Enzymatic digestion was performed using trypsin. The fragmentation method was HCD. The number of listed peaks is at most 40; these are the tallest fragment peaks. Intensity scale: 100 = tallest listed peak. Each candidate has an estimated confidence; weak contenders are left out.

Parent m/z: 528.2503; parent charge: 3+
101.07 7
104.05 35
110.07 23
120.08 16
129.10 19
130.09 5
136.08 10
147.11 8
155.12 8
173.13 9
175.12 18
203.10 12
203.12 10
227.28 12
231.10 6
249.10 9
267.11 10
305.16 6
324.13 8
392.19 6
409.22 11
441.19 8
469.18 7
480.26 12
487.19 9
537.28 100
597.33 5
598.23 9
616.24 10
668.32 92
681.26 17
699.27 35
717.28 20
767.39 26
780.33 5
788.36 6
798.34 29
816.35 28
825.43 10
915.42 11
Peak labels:
104.05: imm(M)
110.07: imm(H)
120.08: imm(F)
136.08: imm(Y)
175.12: y1
203.10: int. ET-CO
231.10: int. ET
249.10: b2-H2O
267.11: b2
305.16: y2-NH3
324.13: b3
392.19: y3-NH3
409.22: y3
469.18: b4-H2O
480.26: y4
487.19: b4
537.28: y5
598.23: b5-H2O
616.24: b5
668.32: y6
699.27: b6-H2O
717.28: b6
767.39: y7
788.36: a7
798.34: b7-H2O
816.35: b7
915.42: b8
Likeliest peptide: EHGYETVVMGASFR - 99%
Precursor error: +2.8 ppm
Bond coverage: 11 of 13
Order taken from the database: E1-H2, S12-F13